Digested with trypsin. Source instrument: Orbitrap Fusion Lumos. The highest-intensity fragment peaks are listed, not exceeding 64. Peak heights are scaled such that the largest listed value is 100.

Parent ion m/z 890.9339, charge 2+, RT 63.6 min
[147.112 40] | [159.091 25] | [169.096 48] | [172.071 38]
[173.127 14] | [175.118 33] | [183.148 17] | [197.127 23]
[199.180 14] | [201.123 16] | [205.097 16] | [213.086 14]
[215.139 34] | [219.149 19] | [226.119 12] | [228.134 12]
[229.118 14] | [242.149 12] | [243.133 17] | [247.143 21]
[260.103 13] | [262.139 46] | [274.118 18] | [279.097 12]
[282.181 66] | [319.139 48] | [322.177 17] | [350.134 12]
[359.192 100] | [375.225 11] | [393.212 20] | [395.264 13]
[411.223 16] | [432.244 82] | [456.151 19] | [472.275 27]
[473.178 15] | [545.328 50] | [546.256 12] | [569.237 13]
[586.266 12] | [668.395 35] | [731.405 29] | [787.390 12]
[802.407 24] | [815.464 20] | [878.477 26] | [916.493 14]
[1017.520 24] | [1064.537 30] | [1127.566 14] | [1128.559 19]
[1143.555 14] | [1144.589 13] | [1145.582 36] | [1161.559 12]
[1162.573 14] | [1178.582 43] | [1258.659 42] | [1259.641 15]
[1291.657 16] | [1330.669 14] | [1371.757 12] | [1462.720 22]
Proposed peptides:
1) NGFGNLNGEFWLGLDK, 0.99
PTMs: none; Elemental formula: C82H117N21O24; Share of listed intensity explained: 35%; Bond coverage: 12 of 15; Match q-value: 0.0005; Order not fixed by the main ion series: N1-G2, G4-N5, G8-E9
Assignments:
[147.112 40] y(1) | [159.091 25] Imm-W | [169.096 48] ? | [172.071 38] b(2)
[173.127 14] ? | [175.118 33] ? | [183.148 17] ? | [197.127 23] ?
[199.180 14] ? | [201.123 16] ? | [205.097 16] ? | [213.086 14] ?
[215.139 34] ? | [219.149 19] ? | [226.119 12] ? | [228.134 12] ?
[229.118 14] ? | [242.149 12] ? | [243.133 17] ? | [247.143 21] ?
[260.103 13] ? | [262.139 46] y(2) | [274.118 18] ? | [279.097 12] ?
[282.181 66] ? | [319.139 48] b(3) | [322.177 17] ? | [350.134 12] ?
[359.192 100] ? | [375.225 11] y(3) | [393.212 20] ? | [395.264 13] ?
[411.223 16] ? | [432.244 82] y(4) | [456.151 19] ? | [472.275 27] ?
[473.178 15] b(5)-NH3 | [545.328 50] y(5) | [546.256 12] ? | [569.237 13] ?
[586.266 12] b(6)-NH3 | [668.395 35] ? | [731.405 29] y(6) | [787.390 12] ?
[802.407 24] ? | [815.464 20] ? | [878.477 26] y(7) | [916.493 14] ?
[1017.520 24] ? | [1064.537 30] y(9) | [1127.566 14] ? | [1128.559 19] ?
[1143.555 14] ? | [1144.589 13] ? | [1145.582 36] ? | [1161.559 12] y(10)-NH3
[1162.573 14] ? | [1178.582 43] y(10) | [1258.659 42] ? | [1259.641 15] ?
[1291.657 16] y(11) | [1330.669 14] ? | [1371.757 12] ? | [1462.720 22] y(13)